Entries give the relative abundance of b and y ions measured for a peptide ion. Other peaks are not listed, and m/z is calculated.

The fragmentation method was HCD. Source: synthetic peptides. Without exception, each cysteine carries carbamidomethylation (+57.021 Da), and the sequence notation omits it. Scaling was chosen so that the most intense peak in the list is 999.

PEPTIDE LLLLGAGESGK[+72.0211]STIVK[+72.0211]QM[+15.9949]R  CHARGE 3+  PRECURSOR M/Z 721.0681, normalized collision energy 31
    [175.119,564] [y1]
    [225.610,7] [y3^2]
    [227.175,999] [b2]
    [325.668,80] [y4^2]
    [340.259,440] [b3]
    [375.202,140] [y5^2]
    [431.744,32] [y6^2]
    [450.213,359] [y3]
    [510.365,9] [b5]
    [556.322,65] [b11^2]
    [581.402,8] [b6]
    [599.838,30] [b12^2]
    [650.329,405] [y4]
    [749.397,670] [y5]
    [756.438,61] [b15^2]
    [767.466,83] [b8]
    [826.420,65] [y14^2]
    [862.482,201] [y6]
    [911.472,19] [y16^2]
    [963.529,97] [y7]
    [1050.561,170] [y8]
    [1111.636,72] [b11]
    [1394.731,139] [y11]
    [1511.868,37] [b15]

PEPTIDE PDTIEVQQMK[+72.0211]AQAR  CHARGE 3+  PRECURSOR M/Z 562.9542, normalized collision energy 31
    [175.119,431] [y1]
    [213.087,138] [b2]
    [246.156,298] [y2]
    [314.135,242] [b3]
    [323.188,71] [y5^2]
    [374.215,235] [y3]
    [388.708,26] [y6^2]
    [427.219,109] [b4]
    [445.252,999] [y4]
    [516.766,14] [y8^2]
    [556.261,614] [b5]
    [645.368,789] [y5]
    [655.330,212] [b6]
    [657.324,24] [b11^2]
    [721.353,24] [b12^2]
    [776.408,462] [y6]
    [783.388,85] [b7]
    [904.467,289] [y7]
    [911.447,97] [b8]
    [1032.526,48] [y8]
    [1042.487,53] [b9]

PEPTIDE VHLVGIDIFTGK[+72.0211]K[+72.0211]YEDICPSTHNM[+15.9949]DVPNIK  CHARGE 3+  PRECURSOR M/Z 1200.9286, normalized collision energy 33
    [147.113,182] [y1]
    [237.135,999] [b2]
    [260.197,144] [y2]
    [350.219,948] [b3]
    [471.293,746] [y4]
    [685.388,145] [y6]
    [734.420,183] [b7]
    [994.572,177] [b9]
    [1614.273,131] [b27^2]

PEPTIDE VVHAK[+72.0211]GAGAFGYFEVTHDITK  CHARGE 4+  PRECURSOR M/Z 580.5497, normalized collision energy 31
    [147.113,999] [y1]
    [199.144,103] [b2]
    [248.160,419] [y2]
    [307.169,19] [y5^2]
    [332.692,284] [b6^2]
    [336.203,320] [b3]
    [361.245,218] [y3]
    [368.211,134] [b7^2]
    [396.722,146] [b8^2]
    [407.240,381] [b4]
    [471.748,249] [y8^2]
    [476.271,170] [y4]
    [486.242,222] [y12^3]
    [545.282,848] [y9^2]
    [607.356,256] [b5]
    [613.330,321] [y5]
    [626.814,441] [y10^2]
    [638.320,52] [y17^3]
    [655.325,919] [y11^2]
    [664.378,524] [b6]
    [691.346,11] [b19^3]
    [714.378,912] [y6]
    [728.859,219] [y12^2]
    [735.415,187] [b7]
    [792.436,821] [b8]
    [792.888,289] [y14^2]
    [813.446,751] [y7]
    [828.407,9] [y15^2]
    [856.918,118] [y16^2]
    [863.473,922] [b9]
    [922.460,173] [b17^2]
    [942.489,351] [y8]
    [956.976,31] [y17^2]
    [1036.515,53] [b19^2]
    [1067.563,99] [b11]
    [1089.557,455] [y9]
    [1230.627,80] [b12]
    [1252.621,76] [y10]
    [1309.642,62] [y11]

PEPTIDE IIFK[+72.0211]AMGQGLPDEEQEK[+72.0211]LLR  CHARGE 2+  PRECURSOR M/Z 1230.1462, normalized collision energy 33
    [175.119,583] [y1]
    [227.175,332] [b2]
    [288.203,160] [y2]
    [574.360,140] [b4]
    [601.403,251] [y4]
    [858.504,135] [y6]
    [1116.589,300] [y8]
    [1328.669,999] [y10]
    [1498.775,395] [y12]
    [1683.855,268] [y14]

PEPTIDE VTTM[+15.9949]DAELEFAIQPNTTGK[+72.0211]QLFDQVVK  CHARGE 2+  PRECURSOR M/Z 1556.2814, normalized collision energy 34
    [147.113,77] [y1]
    [201.123,98] [b2]
    [246.181,69] [y2]
    [473.308,104] [y4]
    [564.233,135] [b5]
    [588.335,170] [y5]
    [635.271,170] [b6]
    [735.404,152] [y6]
    [764.313,310] [b7]
    [848.488,279] [y7]
    [877.397,128] [b8]
    [976.546,189] [y8]
    [1006.440,208] [b9]
    [1053.565,77] [y18^2]
    [1153.508,114] [b10]
    [1224.545,101] [b11]
    [1233.684,234] [y10]
    [1262.617,80] [b22^2]
    [1334.731,96] [y11]
    [1549.822,95] [y13]
    [1646.875,999] [y14]
    [1888.017,96] [y16]
    [1959.055,128] [y17]

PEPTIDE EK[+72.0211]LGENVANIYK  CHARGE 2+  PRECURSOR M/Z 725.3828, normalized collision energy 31
    [147.113,795] [y1]
    [310.176,637] [y2]
    [330.166,999] [b2]
    [372.182,189] [b6^2]
    [411.229,19] [y7^2]
    [423.260,133] [y3]
    [443.250,360] [b3]
    [457.235,147] [b8^2]
    [500.271,189] [b4]
    [514.256,33] [b9^2]
    [537.303,304] [y4]
    [560.803,35] [y10^2]
    [608.340,586] [y5]
    [660.862,16] [y11^2]
    [821.452,306] [y7]
    [842.425,26] [b7]
    [913.463,26] [b8]
    [950.494,149] [y8]
    [1007.516,735] [y9]
    [1027.505,6] [b9]
    [1120.600,559] [y10]
    [1140.589,7] [b10]
    [1303.653,5] [b11]

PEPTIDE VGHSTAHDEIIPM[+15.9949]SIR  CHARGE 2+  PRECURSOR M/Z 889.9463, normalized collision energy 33
    [175.119,827] [y1]
    [288.203,115] [y2]
    [294.156,970] [b3]
    [375.235,129] [y3]
    [381.188,421] [b4]
    [482.236,201] [b5]
    [522.270,75] [y4]
    [553.273,367] [b6]
    [613.814,98] [y10^2]
    [619.323,999] [y5]
    [690.332,290] [b7]
    [732.407,231] [y6]
    [743.372,189] [y13^2]
    [805.359,365] [b8]
    [811.901,295] [y14^2]
    [840.412,273] [y15^2]
    [845.491,472] [y7]
    [934.401,410] [b9]
    [974.534,376] [y8]
    [1047.485,709] [b10]
    [1089.561,468] [y9]
    [1160.569,800] [b11]
    [1226.620,636] [y10]
    [1297.657,336] [y11]
    [1398.705,279] [y12]
    [1485.737,311] [y13]

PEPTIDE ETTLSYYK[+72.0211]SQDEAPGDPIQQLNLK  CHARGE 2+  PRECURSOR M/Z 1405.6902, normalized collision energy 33
    [147.113,99] [y1]
    [374.240,244] [y3]
    [487.324,202] [y4]
    [615.382,173] [y5]
    [743.441,282] [y6]
    [953.578,999] [y8]
    [1222.679,719] [y11]
    [1293.716,124] [y12]

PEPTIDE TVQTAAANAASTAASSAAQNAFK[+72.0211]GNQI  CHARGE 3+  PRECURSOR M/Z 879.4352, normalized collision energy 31
    [132.102,116] [y1]
    [201.123,999] [b2]
    [260.160,481] [y2]
    [316.174,65] [y5^2]
    [329.182,570] [b3]
    [374.203,256] [y3]
    [430.230,237] [b4]
    [431.225,200] [y4]
    [501.267,598] [b5]
    [572.304,366] [b6]
    [631.341,775] [y5]
    [660.831,59] [y12^2]
    [704.347,84] [y13^2]
    [757.384,152] [b8]
    [778.409,295] [y6]
    [828.421,306] [b9]
    [849.446,107] [y7]
    [899.458,118] [b10]
    [1091.548,28] [y9]
    [1158.575,19] [b13]
    [1229.612,185] [b14]
    [1233.622,20] [y11]